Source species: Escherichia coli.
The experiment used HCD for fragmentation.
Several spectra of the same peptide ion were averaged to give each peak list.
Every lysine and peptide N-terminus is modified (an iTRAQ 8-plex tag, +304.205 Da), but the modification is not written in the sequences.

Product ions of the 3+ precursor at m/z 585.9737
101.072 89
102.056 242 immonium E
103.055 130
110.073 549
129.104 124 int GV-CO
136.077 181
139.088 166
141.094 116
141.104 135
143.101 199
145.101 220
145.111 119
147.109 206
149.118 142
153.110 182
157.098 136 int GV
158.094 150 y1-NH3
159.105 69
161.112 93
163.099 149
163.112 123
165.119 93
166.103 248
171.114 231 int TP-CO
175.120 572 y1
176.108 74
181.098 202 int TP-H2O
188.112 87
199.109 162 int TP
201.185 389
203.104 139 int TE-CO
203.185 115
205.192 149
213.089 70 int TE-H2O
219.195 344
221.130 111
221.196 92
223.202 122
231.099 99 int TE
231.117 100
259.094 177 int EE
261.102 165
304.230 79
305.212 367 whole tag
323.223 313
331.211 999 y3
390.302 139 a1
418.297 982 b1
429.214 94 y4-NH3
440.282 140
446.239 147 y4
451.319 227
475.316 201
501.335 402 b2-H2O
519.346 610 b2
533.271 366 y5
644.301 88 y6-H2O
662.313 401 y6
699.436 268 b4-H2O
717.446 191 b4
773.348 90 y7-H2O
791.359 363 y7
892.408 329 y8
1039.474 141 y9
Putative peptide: ITPTFTEESDGVR (0.99)
Mods: only the fixed ones; Backbone bonds with an ion: 10 of 12; Protein: UPF0381 protein YfcZ (yfcZ, P0AD33); Species: Escherichia coli; Stretches of unproven order: P3-T4, G11-V12